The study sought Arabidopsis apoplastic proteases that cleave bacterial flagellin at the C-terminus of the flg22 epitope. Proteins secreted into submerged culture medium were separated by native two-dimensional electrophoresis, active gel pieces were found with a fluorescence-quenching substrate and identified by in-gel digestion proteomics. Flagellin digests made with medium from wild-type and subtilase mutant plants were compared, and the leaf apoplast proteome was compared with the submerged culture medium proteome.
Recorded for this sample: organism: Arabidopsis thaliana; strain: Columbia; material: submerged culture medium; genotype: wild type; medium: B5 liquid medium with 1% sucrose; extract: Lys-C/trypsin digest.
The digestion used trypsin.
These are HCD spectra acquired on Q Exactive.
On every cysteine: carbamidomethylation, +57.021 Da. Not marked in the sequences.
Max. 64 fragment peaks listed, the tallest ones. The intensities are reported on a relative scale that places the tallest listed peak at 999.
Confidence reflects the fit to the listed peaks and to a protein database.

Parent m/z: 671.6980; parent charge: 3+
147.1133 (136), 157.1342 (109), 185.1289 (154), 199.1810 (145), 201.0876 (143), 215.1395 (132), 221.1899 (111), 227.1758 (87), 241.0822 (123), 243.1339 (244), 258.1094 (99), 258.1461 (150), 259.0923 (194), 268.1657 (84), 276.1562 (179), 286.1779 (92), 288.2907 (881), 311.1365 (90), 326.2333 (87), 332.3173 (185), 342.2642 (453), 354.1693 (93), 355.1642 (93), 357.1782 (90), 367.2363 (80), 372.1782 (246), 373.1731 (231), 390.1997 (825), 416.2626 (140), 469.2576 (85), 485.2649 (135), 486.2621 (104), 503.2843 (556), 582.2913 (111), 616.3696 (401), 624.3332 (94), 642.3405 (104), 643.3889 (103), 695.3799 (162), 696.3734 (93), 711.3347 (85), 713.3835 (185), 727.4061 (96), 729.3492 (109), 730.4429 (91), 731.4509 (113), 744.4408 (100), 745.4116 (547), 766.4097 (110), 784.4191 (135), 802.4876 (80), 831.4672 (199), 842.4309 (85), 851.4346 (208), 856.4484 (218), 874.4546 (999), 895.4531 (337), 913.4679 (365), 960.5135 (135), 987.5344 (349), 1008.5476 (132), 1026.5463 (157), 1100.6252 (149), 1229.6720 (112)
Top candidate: IATVEQAAELIEELINEK (prob. 99%)
Elemental formula: C88H149N21O32
Explained intensity: 71%
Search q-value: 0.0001
Protein match: Acyl carrier protein 1, chloroplastic (ACP1, P11829)
Observed mass: 2012.072 Da
Fragment annotation:
y1: 147.11
y2: 276.16
y3: 390.20
y4: 503.28
y5: 616.37
y6: 745.41
y7: 874.45
y8: 987.53
y9: 1100.63
y10: 1229.67
b2: 185.13
b3: 286.18
b6: 642.34
b7: 713.38
b8: 784.42
b9: 913.47
b10: 1026.55
y2-H2O: 258.15
y3-NH3: 373.17
y4-NH3: 486.26
y6-H2O: 727.41
y7-H2O: 856.45
b3-H2O: 268.17
b4-H2O: 367.24
b6-H2O: 624.33
b7-H2O: 695.38
b8-H2O: 766.41
b9-H2O: 895.45
b10-H2O: 1008.55
a2: 157.13
internal LI-CO: 199.18
internal AE: 201.09
internal EL-CO: 215.14
internal LI: 227.18
internal EE-H2O: 241.08
internal EL: 243.13
internal EQ: 258.11
internal EE: 259.09
internal IEE-H2O: 354.17
internal VEQ: 357.18
internal IEE: 372.18
internal ELIE: 485.26